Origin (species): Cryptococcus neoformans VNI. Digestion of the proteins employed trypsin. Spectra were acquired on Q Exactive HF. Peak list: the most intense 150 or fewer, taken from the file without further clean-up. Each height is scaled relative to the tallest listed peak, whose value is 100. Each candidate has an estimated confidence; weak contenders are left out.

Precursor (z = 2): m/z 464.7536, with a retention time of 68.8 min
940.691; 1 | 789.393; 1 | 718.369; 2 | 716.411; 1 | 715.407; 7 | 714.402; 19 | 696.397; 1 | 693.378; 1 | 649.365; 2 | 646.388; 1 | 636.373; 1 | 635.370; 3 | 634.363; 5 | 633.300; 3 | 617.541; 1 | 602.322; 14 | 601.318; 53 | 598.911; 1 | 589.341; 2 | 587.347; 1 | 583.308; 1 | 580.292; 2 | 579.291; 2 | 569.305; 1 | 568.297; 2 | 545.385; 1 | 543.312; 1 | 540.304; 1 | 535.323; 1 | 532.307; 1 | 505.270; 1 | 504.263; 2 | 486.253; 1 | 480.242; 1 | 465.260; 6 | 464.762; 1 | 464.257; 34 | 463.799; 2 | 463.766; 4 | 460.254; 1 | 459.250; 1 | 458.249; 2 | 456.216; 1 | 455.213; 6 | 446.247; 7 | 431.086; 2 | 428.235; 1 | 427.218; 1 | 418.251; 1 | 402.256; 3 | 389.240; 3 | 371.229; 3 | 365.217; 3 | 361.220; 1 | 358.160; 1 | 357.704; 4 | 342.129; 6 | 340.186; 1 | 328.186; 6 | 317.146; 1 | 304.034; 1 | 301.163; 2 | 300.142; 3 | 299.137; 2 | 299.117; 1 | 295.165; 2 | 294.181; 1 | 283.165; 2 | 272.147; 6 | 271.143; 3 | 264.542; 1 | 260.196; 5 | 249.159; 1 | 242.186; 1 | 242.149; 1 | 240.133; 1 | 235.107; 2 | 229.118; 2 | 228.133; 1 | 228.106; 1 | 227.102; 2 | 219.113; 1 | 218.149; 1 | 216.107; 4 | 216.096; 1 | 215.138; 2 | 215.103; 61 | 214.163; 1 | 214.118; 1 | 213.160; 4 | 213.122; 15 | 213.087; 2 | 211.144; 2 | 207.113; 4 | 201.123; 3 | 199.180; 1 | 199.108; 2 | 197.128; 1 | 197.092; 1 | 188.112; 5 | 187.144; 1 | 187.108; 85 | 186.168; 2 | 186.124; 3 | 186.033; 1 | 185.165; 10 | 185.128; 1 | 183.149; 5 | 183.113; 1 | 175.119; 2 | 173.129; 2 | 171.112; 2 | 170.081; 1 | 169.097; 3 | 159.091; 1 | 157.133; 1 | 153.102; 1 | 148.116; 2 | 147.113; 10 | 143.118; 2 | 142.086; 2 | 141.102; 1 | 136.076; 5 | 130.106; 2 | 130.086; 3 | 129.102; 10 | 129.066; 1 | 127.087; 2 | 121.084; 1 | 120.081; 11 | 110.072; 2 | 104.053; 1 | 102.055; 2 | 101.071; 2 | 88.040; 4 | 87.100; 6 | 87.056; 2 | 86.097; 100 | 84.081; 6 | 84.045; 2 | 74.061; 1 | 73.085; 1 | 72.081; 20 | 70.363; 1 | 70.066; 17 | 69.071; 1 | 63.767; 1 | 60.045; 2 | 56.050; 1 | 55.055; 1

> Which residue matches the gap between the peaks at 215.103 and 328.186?
The peaks are 113.083 apart, matching leucine or isoleucine (L/I) with residue mass 113.084.

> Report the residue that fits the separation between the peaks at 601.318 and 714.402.
Between the peaks lies a gap of 113.084, matching leucine or isoleucine (L/I), for which the residue mass is 113.084.

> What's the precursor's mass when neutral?
927.493 Da, found by subtracting 1.00728 from the m/z and multiplying the difference by 2.

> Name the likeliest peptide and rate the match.
DVLPDELK
Conf.: 99%
Close rivals: -

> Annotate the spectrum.
immonium P = 70.066, immonium V = 72.081, immonium V 13C = 73.085, immonium E-H2O = 84.045, immonium K-NH3 = 84.081, immonium L/I = 86.097, immonium L/I 13C = 87.100, a1 = 88.040, immonium E = 102.055, y1-H2O = 129.102, y1-NH3 = 130.086, y1-H2O 13C = 130.106, y1 = 147.113, y1 13C = 148.116, internal-LP-CO = 183.149, internal-VL-CO = 185.165, internal-VL-CO 13C = 186.168, a2 = 187.108, a2 13C = 188.112, b2-H2O = 197.092, internal-LP = 211.144, internal-PD = 213.087, internal-VL = 213.160, internal-VL 13C = 214.163, b2 = 215.103, b2 13C = 216.107, y2-H2O = 242.186, y2 = 260.196, y5^2 = 301.163, b3 = 328.186, internal-PDE = 342.129, y6^2 = 357.704, internal-DEL = 358.160, y3-H2O = 371.229, y3 = 389.240, internal-LPDE = 455.213, internal-LPDE 13C = 456.216, y4-H2O = 486.253, y4 = 504.263, y4 13C = 505.270, y5-H2O = 583.308, y5 = 601.318, y5 13C = 602.322, y6-H2O = 696.397, y6 = 714.402, y6 13C = 715.407, y6 13C2 = 716.411

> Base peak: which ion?
m/z: 86.097 | Ion: immonium L/I | Description: the immonium ion of leucine or isoleucine

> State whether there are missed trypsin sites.
No missed cleavages.

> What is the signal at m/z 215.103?
Identity of m/z 215.103: b2 - the first 2 residues (DV), charge 1+.

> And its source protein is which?
Threonine synthase (THR4, J9VI85), residues 498 to 505; the same sequence is also encoded elsewhere (other genes: 1).